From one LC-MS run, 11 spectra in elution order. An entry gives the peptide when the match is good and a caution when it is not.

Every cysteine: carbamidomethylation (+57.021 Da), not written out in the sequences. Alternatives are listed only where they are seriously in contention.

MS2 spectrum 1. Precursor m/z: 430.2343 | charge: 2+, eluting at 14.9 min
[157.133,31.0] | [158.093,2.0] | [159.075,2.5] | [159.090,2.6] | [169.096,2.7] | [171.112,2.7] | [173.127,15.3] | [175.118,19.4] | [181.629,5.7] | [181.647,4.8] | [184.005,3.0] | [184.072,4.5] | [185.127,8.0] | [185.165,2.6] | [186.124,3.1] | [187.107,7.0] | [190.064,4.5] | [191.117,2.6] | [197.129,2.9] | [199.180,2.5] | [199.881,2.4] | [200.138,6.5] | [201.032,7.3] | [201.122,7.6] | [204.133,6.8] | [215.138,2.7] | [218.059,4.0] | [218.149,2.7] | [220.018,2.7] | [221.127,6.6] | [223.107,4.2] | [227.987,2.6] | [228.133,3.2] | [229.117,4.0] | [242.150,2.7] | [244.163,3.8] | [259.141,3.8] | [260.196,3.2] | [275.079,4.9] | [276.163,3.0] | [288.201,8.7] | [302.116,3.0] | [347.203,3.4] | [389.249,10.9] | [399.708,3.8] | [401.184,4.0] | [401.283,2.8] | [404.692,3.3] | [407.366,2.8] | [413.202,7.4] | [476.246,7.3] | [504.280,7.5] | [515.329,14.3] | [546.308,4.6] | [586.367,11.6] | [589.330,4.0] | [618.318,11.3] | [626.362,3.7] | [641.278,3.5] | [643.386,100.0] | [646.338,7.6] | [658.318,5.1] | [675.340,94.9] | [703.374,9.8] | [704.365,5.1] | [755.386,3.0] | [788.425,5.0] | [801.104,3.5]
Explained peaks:
  175.118 y1
  288.201 y2
  389.249 y3
  504.280 y4
  618.318 y5
  242.150 b2
  158.093 y1-NH3
Candidate: IQNDTLR (prob. 60%); or none of these (prob. 40%)

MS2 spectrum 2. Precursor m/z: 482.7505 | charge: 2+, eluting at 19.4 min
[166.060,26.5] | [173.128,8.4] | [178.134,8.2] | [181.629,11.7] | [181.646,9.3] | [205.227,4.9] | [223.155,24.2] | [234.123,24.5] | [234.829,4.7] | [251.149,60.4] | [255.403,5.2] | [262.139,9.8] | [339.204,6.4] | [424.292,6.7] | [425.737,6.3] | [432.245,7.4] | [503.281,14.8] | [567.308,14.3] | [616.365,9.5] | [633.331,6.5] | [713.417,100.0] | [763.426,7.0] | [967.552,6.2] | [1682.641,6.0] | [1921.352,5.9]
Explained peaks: no ion series assigned
Candidate: no confident match

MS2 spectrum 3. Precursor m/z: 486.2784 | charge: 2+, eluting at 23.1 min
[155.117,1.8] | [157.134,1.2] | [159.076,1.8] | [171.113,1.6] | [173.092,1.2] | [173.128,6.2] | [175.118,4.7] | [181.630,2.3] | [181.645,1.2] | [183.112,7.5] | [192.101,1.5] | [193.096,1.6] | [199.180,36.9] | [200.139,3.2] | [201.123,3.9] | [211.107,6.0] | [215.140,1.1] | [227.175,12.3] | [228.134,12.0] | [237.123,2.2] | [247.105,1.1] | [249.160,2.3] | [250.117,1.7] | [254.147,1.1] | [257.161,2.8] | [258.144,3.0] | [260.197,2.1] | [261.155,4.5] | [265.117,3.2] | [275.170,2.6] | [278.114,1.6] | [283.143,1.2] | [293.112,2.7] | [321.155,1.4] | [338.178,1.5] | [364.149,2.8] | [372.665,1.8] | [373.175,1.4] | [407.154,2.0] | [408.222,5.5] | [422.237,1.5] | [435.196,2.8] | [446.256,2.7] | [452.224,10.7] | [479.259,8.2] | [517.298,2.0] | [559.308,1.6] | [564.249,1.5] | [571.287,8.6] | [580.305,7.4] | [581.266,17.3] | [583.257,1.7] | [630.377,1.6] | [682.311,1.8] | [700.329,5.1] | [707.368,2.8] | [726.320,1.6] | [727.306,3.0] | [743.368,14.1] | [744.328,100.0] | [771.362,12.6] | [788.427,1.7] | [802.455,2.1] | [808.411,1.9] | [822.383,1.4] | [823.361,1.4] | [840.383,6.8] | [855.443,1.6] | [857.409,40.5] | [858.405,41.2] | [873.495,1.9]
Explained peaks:
  260.197 y2
  446.256 y4
  517.298 y5
  630.377 y6
  228.134 b2
  855.443 y8-NH3
  211.107 b2-NH3
  580.305 b6-NH3
  808.411 b8-NH3
  200.139 a2
Candidate: VQNLAADLK (prob. 65%); or none of these (prob. 35%)

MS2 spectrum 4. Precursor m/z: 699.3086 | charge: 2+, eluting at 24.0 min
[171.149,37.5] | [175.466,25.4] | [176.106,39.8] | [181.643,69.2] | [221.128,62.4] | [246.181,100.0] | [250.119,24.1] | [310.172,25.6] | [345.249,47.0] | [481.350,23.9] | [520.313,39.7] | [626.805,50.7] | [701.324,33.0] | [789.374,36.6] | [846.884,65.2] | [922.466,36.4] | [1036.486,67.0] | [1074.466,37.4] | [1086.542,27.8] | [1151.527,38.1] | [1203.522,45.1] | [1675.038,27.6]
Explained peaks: no ion series assigned
Candidate: no reliable match

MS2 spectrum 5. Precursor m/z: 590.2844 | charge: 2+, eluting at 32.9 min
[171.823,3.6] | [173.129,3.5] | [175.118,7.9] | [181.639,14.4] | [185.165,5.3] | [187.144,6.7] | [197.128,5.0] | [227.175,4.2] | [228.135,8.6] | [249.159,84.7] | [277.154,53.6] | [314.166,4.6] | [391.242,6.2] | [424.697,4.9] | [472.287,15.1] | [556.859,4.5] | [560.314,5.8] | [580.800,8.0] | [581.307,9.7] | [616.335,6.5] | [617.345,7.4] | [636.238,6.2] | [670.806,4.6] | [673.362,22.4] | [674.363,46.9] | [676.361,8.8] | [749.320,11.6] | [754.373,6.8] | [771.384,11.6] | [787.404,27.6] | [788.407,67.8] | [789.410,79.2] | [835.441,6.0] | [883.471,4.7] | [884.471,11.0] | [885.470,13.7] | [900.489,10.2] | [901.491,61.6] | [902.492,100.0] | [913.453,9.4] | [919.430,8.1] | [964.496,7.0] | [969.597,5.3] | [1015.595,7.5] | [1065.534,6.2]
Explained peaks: no ion series assigned
Candidate: no confident match

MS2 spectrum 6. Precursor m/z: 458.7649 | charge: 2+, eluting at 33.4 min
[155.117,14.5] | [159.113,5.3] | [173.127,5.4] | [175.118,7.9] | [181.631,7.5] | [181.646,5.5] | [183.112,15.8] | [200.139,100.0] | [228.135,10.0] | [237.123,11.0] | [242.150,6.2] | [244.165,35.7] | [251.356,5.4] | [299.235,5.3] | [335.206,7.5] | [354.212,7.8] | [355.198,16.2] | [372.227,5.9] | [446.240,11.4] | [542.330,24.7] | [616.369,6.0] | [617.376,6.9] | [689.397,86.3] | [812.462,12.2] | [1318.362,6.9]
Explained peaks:
  244.165 y2
  372.227 y3
  542.330 y5
  689.397 y6
  228.135 b2
  354.212 y3-H2O
  355.198 y3-NH3
  200.139 a2
  242.150 internal IQ
  446.240 internal FGIQ
Candidate: NIFGIQPK (prob. 80%); or none of these (prob. 20%)

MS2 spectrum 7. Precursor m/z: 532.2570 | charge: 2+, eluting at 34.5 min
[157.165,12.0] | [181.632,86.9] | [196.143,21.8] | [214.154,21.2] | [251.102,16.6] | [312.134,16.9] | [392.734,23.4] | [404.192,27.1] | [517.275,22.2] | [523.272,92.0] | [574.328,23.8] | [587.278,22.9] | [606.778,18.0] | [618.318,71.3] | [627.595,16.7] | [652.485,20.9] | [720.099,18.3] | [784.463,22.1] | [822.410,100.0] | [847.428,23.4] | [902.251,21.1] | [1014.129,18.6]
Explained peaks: no ion series assigned
Candidate: no confident match

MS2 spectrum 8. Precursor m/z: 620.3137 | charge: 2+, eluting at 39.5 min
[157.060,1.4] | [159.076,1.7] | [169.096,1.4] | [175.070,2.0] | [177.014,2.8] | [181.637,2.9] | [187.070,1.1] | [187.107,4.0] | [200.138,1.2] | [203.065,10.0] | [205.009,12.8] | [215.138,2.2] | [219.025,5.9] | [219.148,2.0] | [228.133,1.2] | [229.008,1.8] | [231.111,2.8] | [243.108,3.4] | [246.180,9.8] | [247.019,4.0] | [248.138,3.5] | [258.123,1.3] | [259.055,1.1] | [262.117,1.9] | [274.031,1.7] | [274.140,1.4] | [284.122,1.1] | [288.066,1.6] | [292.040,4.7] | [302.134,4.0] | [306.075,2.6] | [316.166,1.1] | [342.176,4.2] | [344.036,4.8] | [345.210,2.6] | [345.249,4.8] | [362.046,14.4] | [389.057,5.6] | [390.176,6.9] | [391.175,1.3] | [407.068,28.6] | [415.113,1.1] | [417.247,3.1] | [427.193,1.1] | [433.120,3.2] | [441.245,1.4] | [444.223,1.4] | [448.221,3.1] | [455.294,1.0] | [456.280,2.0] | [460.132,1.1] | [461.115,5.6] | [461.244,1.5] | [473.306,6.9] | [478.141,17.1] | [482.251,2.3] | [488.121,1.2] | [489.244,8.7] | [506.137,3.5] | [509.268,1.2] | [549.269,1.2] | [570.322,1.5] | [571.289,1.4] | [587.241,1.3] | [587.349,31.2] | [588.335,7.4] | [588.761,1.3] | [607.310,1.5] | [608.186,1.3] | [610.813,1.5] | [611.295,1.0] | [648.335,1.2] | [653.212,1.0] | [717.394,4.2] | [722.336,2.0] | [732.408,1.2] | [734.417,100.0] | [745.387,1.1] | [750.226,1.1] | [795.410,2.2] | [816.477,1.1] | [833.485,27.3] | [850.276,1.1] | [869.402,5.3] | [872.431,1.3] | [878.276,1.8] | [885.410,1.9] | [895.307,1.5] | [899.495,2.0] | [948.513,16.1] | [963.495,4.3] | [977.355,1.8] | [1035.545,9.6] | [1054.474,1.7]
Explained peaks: no ion series assigned
Candidate: not identified

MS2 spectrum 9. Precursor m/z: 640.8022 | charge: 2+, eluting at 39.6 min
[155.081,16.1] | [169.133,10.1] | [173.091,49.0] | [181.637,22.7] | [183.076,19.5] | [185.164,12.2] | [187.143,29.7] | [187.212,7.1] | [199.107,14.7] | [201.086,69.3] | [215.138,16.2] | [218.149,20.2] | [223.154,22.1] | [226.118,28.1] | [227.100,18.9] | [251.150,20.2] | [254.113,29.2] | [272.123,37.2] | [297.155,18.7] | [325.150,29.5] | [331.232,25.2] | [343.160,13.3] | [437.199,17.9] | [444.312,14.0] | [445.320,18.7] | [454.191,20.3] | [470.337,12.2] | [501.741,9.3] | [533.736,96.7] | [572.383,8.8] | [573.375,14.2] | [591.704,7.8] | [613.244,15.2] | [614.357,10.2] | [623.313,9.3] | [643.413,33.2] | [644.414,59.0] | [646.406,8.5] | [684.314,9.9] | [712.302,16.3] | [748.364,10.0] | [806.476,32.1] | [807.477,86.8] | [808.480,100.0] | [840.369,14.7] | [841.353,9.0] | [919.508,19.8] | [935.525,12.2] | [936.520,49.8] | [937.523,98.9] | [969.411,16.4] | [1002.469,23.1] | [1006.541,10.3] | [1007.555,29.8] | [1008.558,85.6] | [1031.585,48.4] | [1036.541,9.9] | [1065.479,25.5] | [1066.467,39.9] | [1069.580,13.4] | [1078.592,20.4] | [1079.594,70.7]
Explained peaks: no ion series assigned
Candidate: no peptide assigned

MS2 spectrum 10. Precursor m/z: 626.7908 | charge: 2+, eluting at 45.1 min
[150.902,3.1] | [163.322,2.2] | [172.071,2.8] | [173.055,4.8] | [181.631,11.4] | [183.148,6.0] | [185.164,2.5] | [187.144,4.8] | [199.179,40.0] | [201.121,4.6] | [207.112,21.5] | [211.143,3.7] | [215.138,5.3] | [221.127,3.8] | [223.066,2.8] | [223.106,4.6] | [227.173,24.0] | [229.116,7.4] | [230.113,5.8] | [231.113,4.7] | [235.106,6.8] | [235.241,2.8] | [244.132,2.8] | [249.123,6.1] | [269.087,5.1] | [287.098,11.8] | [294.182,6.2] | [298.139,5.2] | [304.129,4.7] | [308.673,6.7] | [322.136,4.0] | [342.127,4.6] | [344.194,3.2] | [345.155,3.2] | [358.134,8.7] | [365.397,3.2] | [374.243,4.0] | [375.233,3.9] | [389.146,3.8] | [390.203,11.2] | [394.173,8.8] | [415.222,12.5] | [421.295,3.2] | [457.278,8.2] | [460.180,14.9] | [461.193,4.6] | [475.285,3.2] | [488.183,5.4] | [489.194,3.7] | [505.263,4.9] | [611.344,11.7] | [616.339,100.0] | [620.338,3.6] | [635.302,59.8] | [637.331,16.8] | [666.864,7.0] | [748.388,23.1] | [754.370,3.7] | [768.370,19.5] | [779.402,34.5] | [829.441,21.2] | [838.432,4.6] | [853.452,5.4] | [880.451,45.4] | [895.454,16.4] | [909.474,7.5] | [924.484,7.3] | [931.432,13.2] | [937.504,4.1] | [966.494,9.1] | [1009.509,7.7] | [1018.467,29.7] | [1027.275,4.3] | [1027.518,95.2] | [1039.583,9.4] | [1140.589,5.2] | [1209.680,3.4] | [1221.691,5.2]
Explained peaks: no ion series assigned
Candidate: no peptide assigned

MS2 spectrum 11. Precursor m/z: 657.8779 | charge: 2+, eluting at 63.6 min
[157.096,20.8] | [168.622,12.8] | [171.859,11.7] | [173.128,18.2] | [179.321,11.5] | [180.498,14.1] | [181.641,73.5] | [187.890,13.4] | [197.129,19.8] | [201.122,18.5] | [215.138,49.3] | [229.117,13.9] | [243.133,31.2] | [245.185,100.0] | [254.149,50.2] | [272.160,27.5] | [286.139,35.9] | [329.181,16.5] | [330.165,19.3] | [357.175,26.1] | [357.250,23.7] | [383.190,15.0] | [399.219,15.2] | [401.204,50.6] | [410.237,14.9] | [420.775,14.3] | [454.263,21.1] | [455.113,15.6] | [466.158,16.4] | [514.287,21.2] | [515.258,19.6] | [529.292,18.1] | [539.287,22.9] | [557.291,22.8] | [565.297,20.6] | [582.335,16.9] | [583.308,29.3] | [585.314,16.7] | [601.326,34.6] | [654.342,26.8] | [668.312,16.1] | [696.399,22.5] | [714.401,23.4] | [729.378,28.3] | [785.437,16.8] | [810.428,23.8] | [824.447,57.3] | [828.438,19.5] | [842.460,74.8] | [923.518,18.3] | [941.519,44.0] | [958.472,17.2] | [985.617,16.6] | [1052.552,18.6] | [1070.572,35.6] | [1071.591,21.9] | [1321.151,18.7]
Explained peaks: no ion series assigned
Candidate: unassigned

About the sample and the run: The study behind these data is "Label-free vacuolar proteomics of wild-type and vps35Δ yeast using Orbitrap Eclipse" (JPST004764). Derived from Saccharomyces cerevisiae. Experimental condition: strain: BY4741; material: isolated vacuoles; genotype: wild type; time: stationary phase. Proteins were cut into peptides with trypsin. Instrument = Orbitrap Eclipse; fragmentation = HCD.